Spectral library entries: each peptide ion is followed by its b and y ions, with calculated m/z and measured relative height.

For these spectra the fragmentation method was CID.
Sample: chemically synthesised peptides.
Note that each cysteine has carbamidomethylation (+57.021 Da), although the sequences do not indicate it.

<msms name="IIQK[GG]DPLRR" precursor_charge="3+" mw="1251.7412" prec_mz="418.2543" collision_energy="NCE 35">
<mzs>227.175 271.182 331.220 355.234 449.764 461.771 513.794 541.357 570.336 712.399</mzs>
<intensities>7 18 6 1 10 3 100 3 11 4</intensities>
<label>"b2" "y4++" "y2" "b3" "y6++" "b7++" "y7++" "y4" "y8++" "b5"</label>
</msms>

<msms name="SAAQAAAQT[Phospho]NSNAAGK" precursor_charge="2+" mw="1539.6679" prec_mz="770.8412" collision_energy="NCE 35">
<mzs>230.114 275.171 346.208 358.172 429.209 460.251 485.703 500.246 547.283 556.740 571.283 592.259 656.288 661.326 691.807 699.342 727.325 842.340 880.356 970.399 994.399 1041.436 1081.431 1112.473 1183.510 1195.474 1266.511 1337.548 1394.570</mzs>
<intensities>4 43 24 10 23 17 1 37 33 4 30 4 16 27 60 25 4 45 5 22 5 100 7 87 37 15 39 45 9</intensities>
<label>"b3" "y3" "y4" "b4" "b5" "y5" "y9++" "b6" "y6" "y11++" "b7" "y12++" "y13++" "y7" "y14++" "b8" "y15++" "y8" "b9" "y9" "b10" "y10" "b11" "y11" "y12" "b12" "b13" "b14" "b15"</label>
</msms>

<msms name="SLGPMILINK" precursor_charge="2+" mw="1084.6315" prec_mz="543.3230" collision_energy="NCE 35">
<mzs>201.123 258.145 261.156 300.708 355.198 366.228 374.240 414.754 443.265 486.238 487.324 499.807 599.322 600.408 712.406 731.448 825.490 828.501 885.523 939.533</mzs>
<intensities>18 7 9 4 2 2 12 28 81 21 25 7 12 12 8 4 6 22 100 8</intensities>
<label>"b2" "b3" "y2" "y5++" "b4" "y6++" "y3" "y7++" "y8++" "b5" "y4" "y9++" "b6" "y5" "b7" "y6" "b8" "y7" "y8" "b9"</label>
</msms>

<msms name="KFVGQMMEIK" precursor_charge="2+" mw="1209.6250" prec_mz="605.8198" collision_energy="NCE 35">
<mzs>260.197 276.171 326.164 346.183 375.239 389.239 390.193 411.704 432.261 468.238 476.225 520.280 532.767 541.772 560.319 651.320 691.360 779.379 822.400 836.400 935.469 951.443 1064.527 1082.537</mzs>
<intensities>89 2 5 2 2 69 17 2 1 18 38 6 10 8 6 2 2 1 67 2 10 73 100 5</intensities>
<label>"y2" "b2" "y5++" "b6++" "b3" "y3" "y6++" "b7++" "b4" "y8++" "b8++" "y4" "b9++" "y9++" "b5" "y5" "b6" "y6" "b7" "y7" "y8" "b8" "b9" "y9"</label>
</msms>

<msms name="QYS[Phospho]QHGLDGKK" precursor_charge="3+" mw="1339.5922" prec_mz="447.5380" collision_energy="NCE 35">
<mzs>147.113 332.229 362.626 377.714 441.743 505.192 525.242 597.751 606.774 617.362</mzs>
<intensities>1 2 1 1 100 1 3 5 2 1</intensities>
<label>"y1" "y3" "b5++" "y7++" "y8++" "b8++" "y9++" "b10++" "y10++" "y6"</label>
</msms>

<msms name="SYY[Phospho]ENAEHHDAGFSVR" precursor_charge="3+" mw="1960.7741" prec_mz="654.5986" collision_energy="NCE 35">
<mzs>251.103 444.720 494.132 508.288 513.249 537.682 565.309 577.771 606.211 613.289 623.175 636.346 663.725 670.311 699.243 727.754 734.832 737.218 751.373 808.255 856.347 888.432 894.339 937.298 937.878 1025.491 1074.356</mzs>
<intensities>4 5 7 2 10 2 8 5 4 12 4 21 1 10 6 1 17 2 7 4 100 3 1 2 2 1 2</intensities>
<label>"b2" "y8++" "b3" "y4" "y9++" "b8++" "y5" "y10++" "b9++" "y11++" "b4" "y6" "b10++" "y12++" "b11++" "b12++" "y13++" "b5" "y7" "b6" "y14++" "y8" "b15++" "b7" "y15++" "y9" "b8"</label>
</msms>

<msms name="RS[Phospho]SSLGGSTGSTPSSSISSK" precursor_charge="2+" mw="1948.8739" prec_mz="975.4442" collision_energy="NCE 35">
<mzs>321.177 324.107 411.139 434.261 485.703 498.171 519.259 521.293 529.219 608.325 611.255 613.299 628.269 668.276 670.320 671.785 695.357 715.301 725.298 726.862 758.817 770.378 792.410 812.330 813.894 815.359 858.875 893.457 897.394 902.391 913.378 980.490 1037.511 1057.431 1138.559 1158.479 1225.591 1255.531 1282.612 1339.634 1342.563 1429.595 1452.718 1539.750 1626.782 1629.712 1716.744</mzs>
<intensities>17 10 4 4 4 2 1 10 3 12 12 2 4 6 3 1 3 1 7 4 2 1 100 4 5 8 22 33 1 22 5 2 22 6 13 7 8 1 7 37 2 1 9 5 19 6 2</intensities>
<label>"y3" "b2" "b3" "y4" "b10++" "b4" "y11++" "y5" "b11++" "y6" "b5" "y13++" "b13++" "b6" "y15++" "b14++" "y7" "b15++" "b7" "y16++" "b16++" "y17++" "y8" "b8" "y18++" "b17++" "b18++" "y9" "y19++" "b19++" "b9" "y10" "y11" "b11" "y12" "b12" "y13" "b13" "y14" "y15" "b14" "b15" "y16" "y17" "y18" "b17" "b18"</label>
</msms>

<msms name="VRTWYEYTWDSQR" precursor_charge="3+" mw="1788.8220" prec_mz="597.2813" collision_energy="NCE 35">
<mzs>175.119 256.177 303.178 346.162 353.687 390.210 396.685 418.208 478.217 499.740 505.237 542.738 543.304 550.264 624.270 643.304 691.316 700.817 706.367 717.310 744.333 767.833 792.363 808.362 835.410 955.427 998.473 1099.521</mzs>
<intensities>3 2 3 20 2 28 26 16 31 46 96 4 8 100 2 47 86 32 14 1 8 1 37 15 34 9 17 15</intensities>
<label>"y1" "b2" "y2" "y5++" "b5++" "y3" "y6++" "b6++" "y7++" "b7++" "y4" "y8++" "b4" "b8++" "y9++" "b9++" "y5" "b10++" "b5" "y10++" "b11++" "y11++" "y6" "b12++" "b6" "y7" "b7" "b8"</label>
</msms>

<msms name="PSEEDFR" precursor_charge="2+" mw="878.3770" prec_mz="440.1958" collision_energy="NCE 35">
<mzs>175.119 185.092 314.135 322.187 391.669 558.204 566.257 695.299 705.273 782.332</mzs>
<intensities>3 7 3 100 4 75 8 17 2 17</intensities>
<label>"y1" "b2" "b3" "y2" "y6++" "b5" "y4" "y5" "b6" "y6"</label>
</msms>

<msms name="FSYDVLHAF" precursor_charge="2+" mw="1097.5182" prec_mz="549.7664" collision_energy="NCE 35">
<mzs>166.086 235.108 237.123 374.182 398.171 431.708 432.716 467.227 476.232 487.266 513.198 586.335 612.266 701.362 725.350 862.409 864.425 933.446 951.457</mzs>
<intensities>2 25 4 19 2 4 16 11 2 34 15 19 13 38 9 10 100 11 16</intensities>
<label>"y1" "b2" "y2" "y3" "b3" "b7++" "y7++" "b8++" "y8++" "y4" "b4" "y5" "b5" "y6" "b6" "b7" "y7" "b8" "y8"</label>
</msms>

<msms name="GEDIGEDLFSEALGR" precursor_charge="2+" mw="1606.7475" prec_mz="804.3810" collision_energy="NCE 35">
<mzs>232.140 302.098 345.224 390.206 415.182 416.262 446.748 472.204 545.304 568.783 597.293 601.246 632.336 653.836 711.349 716.273 779.405 829.357 892.489 976.426 1007.516 1063.458 1136.558 1192.500 1193.580 1263.538 1306.664 1376.622 1421.691 1433.643</mzs>
<intensities>7 16 13 1 16 32 2 6 21 5 5 15 79 28 25 18 77 27 31 45 53 10 24 23 100 13 6 30 2 8</intensities>
<label>"y2" "b3" "y3" "y7++" "b4" "y4" "y8++" "b5" "y5" "y10++" "y11++" "b6" "y6" "y12++" "y13++" "b7" "y7" "b8" "y8" "b9" "y9" "b10" "y10" "b11" "y11" "b12" "y12" "b13" "y13" "b14"</label>
</msms>